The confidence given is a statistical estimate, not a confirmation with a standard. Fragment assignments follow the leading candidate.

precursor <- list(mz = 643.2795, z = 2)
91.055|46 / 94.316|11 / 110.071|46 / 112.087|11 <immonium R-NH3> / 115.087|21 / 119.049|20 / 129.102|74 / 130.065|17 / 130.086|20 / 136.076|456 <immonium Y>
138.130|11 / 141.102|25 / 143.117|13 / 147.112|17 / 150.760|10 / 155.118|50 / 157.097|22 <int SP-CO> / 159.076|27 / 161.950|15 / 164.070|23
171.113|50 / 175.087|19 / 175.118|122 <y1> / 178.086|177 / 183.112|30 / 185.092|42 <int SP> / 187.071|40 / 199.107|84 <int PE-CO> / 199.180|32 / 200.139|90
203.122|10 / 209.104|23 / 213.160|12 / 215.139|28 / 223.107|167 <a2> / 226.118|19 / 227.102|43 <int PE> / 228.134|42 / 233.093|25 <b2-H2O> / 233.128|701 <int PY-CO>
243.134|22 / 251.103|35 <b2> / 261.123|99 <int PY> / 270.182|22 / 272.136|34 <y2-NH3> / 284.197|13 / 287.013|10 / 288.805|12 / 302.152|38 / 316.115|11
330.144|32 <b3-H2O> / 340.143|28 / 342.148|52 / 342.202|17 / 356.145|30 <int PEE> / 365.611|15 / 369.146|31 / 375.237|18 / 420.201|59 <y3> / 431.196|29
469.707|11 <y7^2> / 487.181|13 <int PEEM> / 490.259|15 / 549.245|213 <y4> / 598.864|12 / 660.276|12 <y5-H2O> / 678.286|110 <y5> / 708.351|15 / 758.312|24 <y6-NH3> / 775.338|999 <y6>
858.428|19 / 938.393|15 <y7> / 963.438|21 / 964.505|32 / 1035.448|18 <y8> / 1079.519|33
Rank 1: YSPYPEEMNR
Certainty: near certain, 99%
Chemical formula: C56H80N14O19S | Theoretical neutral mass: 1284.5445 Da | Precursor error: -0.0 ppm | Share of listed intensity explained: 70% | Backbone bonds with an ion: 7 of 9 | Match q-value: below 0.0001

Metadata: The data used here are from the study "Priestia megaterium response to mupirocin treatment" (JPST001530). The specimen is from Priestia megaterium NBRC 15308 = ATCC 14581. Sample conditions: strain: NBRC 15308 (ATCC 14581). The proteins had been digested by trypsin. Acquisition was done on Q Exactive.